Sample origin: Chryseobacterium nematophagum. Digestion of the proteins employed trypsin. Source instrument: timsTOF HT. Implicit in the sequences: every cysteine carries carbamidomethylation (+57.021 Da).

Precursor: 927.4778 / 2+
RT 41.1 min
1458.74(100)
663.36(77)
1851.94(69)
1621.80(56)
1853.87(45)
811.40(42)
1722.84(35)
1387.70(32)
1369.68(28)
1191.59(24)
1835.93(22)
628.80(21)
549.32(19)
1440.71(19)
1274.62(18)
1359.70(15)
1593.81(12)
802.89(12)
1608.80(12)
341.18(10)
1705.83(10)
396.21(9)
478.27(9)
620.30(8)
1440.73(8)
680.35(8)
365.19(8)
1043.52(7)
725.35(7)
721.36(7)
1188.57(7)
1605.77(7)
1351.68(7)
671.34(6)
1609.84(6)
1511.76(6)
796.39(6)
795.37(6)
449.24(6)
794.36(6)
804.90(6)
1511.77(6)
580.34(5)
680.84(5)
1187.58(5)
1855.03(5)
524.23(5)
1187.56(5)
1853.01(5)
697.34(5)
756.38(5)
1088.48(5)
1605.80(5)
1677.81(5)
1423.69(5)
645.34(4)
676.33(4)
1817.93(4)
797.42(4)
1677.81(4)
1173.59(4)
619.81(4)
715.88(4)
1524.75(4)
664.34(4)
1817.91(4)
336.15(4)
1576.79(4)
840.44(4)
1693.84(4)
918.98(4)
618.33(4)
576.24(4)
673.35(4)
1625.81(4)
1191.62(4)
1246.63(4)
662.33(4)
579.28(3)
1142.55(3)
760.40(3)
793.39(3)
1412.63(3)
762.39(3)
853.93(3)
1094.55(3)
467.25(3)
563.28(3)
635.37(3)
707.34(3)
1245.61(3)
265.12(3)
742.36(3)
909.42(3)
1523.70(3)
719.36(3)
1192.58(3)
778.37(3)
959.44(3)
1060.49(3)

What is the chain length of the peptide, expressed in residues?
18 amino acid residues.

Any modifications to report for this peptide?
No, none to report.

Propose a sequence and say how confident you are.
VQHIANPPADGSSIAYTL (prob. 0.99)

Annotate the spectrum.
1458.74 (b15+), 663.36 (b6+), 1621.80 (b16+), 811.40 (y8+), 1722.84 (b17+), 1387.70 (b14+), 1369.68 (b14-H2O+), 1191.59 (y12+), 628.80 (b13-H2O++), 549.32 (b5+), 1274.62 (b13+), 1359.70 (a14+), 1593.81 (a16+), 802.89 (b16-NH3++), 1608.80 (y16-H2O+), 1705.83 (b17-NH3+), 396.21 (y3+), 478.27 (b4+), 1440.73 (b15-H2O+), 365.19 (b3+), 1043.52 (b10+), 721.36 (b15-NH3++), 449.24 (y4-H2O+), 804.90 (y16-H2O++), 580.34 (y5+), 1187.58 (b12+), 645.34 (b6-H2O+), 1173.59 (y12-H2O+), 840.44 (b8-NH3+), 1246.63 (a13+), 760.40 (b7+), 1094.55 (y11+), 467.25 (y4+), 265.12 (YT internal)

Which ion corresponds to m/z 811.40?
m/z 811.40 corresponds to y8+, i.e. the last 8 residues (GSSIAYTL), charge 1+.